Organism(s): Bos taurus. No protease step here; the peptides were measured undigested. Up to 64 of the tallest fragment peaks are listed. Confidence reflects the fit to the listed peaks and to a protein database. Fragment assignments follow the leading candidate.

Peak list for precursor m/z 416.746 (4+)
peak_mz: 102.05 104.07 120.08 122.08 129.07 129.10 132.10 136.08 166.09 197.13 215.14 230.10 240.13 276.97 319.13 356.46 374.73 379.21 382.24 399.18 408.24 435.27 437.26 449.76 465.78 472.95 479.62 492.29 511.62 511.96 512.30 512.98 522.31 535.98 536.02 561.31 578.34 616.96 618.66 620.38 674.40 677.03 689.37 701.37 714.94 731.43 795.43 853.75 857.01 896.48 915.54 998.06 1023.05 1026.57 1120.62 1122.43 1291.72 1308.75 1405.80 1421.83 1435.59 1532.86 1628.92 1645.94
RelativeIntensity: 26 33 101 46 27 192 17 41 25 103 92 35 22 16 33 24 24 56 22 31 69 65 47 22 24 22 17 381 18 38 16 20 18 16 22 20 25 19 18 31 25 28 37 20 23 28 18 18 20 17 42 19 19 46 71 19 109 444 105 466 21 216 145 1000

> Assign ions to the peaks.
- y1, 132.10
- y3, 435.27
- y4, 492.29
- y5, 620.38
- y6 2+, 374.73
- y10, 1308.75
- y11, 1421.83
- b12, 1532.86
- b12 3+, 511.62
- y10-NH3, 1291.72
- b7-H2O 2+, 449.76
- b8-H2O, 1026.57
- a1, 102.05
- a2, 215.14
- int. KRFE, 561.31
- F immonium, 120.08

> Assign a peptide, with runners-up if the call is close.
EIIKRFEQKGFRL (confident, 99%)